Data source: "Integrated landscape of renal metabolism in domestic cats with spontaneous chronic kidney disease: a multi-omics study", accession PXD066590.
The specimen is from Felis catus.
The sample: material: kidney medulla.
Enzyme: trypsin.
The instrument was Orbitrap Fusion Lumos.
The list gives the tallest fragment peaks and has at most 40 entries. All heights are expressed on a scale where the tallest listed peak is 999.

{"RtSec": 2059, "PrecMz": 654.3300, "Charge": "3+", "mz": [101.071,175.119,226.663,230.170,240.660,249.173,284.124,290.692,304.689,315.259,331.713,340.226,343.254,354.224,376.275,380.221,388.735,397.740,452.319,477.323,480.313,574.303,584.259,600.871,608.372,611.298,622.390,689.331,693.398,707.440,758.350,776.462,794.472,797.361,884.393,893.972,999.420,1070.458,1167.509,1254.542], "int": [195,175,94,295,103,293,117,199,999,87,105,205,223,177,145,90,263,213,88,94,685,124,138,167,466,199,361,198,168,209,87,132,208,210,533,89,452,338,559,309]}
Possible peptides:
- (+229.16)-LHQVSPADSGEYIC(+57.02)R (99%)
PTMs: a TMT 6/10/11-plex tag on the N-terminus and carbamidomethylation on C14 | Molecular formula: C81[13C]4H134N23[15N]O27S | Mass error: +0.3 ppm | From protein: Heparan sulfate proteoglycan 2 (HSPG2, A0ABI8AJX6) | Precursor neutral mass: 1959.968 Da | Residues whose order the peaks leave open: G10-E11, Y12-C14
Interpreted peaks:
imm. Q 101.07
y1 175.12
intact tag 230.17
b2^2 240.66
internal PAD 284.12
b3^2 304.69
a1 315.26
b1 343.25
b4^2 354.22
b5-18^2 388.74
b5^2 397.74
a2 452.32
b2 480.31
b9-17^2 574.30
y10^2 584.26
b3 608.37
y4 611.30
b4 707.44
b5-18 776.46
b5 794.47
y6 797.36
y7 884.39
y8 999.42
y9 1070.46
y10 1167.51
y11 1254.54